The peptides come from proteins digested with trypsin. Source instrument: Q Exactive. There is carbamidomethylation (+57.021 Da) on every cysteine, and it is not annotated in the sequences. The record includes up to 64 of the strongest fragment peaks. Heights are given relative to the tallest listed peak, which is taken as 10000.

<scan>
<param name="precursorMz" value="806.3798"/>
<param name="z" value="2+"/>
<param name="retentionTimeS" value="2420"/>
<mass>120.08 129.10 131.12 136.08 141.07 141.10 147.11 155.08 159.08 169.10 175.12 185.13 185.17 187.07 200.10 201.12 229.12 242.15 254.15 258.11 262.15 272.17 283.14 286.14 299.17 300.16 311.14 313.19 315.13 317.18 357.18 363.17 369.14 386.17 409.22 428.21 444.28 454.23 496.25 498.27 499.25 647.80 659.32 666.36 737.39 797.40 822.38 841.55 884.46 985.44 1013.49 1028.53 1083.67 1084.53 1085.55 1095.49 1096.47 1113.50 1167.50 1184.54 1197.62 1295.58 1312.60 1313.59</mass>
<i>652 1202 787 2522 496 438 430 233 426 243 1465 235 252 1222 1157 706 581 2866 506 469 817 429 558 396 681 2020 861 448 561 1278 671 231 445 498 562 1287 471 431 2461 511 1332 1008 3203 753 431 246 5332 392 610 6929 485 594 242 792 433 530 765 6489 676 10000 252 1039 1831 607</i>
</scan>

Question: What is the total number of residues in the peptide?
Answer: Peptide length = 13 residues.

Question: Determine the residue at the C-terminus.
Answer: Arginine (R).

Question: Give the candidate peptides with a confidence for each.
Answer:
#1 ADLQAQYYYSFSR: 99%

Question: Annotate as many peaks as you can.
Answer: y1 175.12, y2 262.15, y3 409.22, y4 496.25, y5 659.32, y6 822.38, y7 985.44, y8 1113.50, y9 1184.54, y10 1312.60, b2 187.07, b3 300.16, b4 428.21, b5 499.25, y8-H2O 1095.49, y8-NH3 1096.47, y10-NH3 1295.58, y10-H2O^2 647.80, a2 159.08, int(QA) 200.10, int(DL-CO) 201.12, int(DL) 229.12, int(LQ) 242.15, int(LQA) 313.19, int(DLQ) 357.18, int(AQY) 363.17, immonium F 120.08, immonium Y 136.08

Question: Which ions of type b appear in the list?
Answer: b2, b3, b4 and b5.

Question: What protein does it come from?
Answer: Outer membrane protein assembly factor BamA (bamA, A0A0J5WTL1, Burkholderia cepacia), residues 609 to 621; it is shared, with other genes numbering 2.

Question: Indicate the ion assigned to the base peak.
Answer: m/z 1184.54 represents y9, namely the last 9 residues (AQYYYSFSR), charge 1+.